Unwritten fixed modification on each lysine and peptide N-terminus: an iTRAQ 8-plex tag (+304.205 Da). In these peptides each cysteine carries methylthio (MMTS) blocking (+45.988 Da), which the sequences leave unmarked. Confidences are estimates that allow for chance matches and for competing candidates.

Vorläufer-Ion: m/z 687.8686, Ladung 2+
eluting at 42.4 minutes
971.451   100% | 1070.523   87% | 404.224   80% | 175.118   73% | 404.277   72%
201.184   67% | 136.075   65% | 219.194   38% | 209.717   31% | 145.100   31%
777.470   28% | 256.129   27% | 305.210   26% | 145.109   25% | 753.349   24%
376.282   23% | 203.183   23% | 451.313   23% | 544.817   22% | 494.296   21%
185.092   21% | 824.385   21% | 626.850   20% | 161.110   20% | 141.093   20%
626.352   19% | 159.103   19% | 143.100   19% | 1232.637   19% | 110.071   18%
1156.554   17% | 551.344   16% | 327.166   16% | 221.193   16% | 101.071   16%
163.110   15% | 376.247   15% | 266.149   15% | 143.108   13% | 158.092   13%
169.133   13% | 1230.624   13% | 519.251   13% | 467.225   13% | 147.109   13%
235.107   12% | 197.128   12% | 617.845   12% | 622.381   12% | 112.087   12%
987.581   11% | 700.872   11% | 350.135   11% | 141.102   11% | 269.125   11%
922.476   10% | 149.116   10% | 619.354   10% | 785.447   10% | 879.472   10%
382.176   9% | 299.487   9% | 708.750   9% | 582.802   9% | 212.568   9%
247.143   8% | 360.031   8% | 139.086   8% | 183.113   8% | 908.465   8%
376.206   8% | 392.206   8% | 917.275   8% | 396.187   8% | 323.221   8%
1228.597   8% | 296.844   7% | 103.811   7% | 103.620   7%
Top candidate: VFAYADTQR
Match probability: 99%
Other possibilities: none close
Mods: only the fixed ones; Elemental formula: C55[13C]7H95N16[15N]O18; Calculated mass: 1373.7246 Da; Precursor error: -1.4 ppm; Explained intensity: 37%; Bonds covered: 7 of 8; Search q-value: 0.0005
Assigned peaks: 971.451: y8, 404.224: y3, 175.118: y1, 404.277: b1, 136.075: Y immonium, 305.210: whole tag, 753.349: y6, 376.282: a1, 824.385: y7, 551.344: b2, 101.071: Q immonium, 158.092: y1-NH3, 519.251: y4, 622.381: b3, 112.087: R-NH3 immonium, 350.135: internal-YAD, 785.447: b4, 382.176: internal-FAY

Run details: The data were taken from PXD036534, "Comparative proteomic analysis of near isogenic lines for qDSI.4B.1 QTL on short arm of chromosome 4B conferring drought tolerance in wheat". The sample was taken from Triticum aestivum. Sample details: strain: near-isogenic line pair qDSI.4B.1-8; material: flag leaf; time: 7 days after anthesis; fraction: 8. Digestion: trypsin. The data come from Q Exactive HF.